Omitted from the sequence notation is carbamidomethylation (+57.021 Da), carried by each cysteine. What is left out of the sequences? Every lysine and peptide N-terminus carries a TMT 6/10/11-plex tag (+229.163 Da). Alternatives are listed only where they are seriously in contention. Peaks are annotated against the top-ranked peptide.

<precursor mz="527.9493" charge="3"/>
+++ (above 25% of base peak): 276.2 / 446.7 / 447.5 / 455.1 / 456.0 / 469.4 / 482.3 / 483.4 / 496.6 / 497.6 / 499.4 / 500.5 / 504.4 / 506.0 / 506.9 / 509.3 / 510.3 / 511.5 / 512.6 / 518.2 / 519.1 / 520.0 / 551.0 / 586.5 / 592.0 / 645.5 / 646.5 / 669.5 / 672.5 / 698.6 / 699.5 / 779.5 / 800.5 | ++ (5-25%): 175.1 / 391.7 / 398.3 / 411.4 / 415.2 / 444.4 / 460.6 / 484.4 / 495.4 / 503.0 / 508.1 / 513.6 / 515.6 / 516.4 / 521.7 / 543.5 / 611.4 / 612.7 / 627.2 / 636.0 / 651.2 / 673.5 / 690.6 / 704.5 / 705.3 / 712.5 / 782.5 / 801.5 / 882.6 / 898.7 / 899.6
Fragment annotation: y1 +R at 175.1, y3 +VH at 411.4, y4 +A at 482.3, y5 +Y at 645.5, y6 +H at 782.5, y10^2+ at 612.7, b3 +ELA at 543.5, b4 +E at 672.5, b5 +Q at 800.5, b6^2+ +H at 469.4, b7^2+ +Y at 551.0, b8^2+ +A at 586.5, b9^2+ +V at 636.0, b10^2+ +H at 704.5, b6-18^2+ at 460.6, a2 at 444.4, y5 isotope at 646.5, b4 isotope at 673.5, b5 isotope at 801.5
Hits:
#1 ELAEQHYAVHR [near certain, 99%]
Mods: only the fixed ones
Precursor error: -0.1 ppm
Backbone bonds with an ion: 9 of 10
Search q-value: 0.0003
Precursor neutral mass: 1580.826 Da
Residues whose order the peaks leave open: L2-A3

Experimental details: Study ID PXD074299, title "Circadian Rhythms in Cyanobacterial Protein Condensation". The analysed material came from Synechococcus elongatus PCC 7942 = FACHB-805. Digestion of the proteins employed trypsin. Data were collected with CID fragmentation on Orbitrap Fusion Lumos. Fragment masses are of low resolution, good to about 0.5 m/z.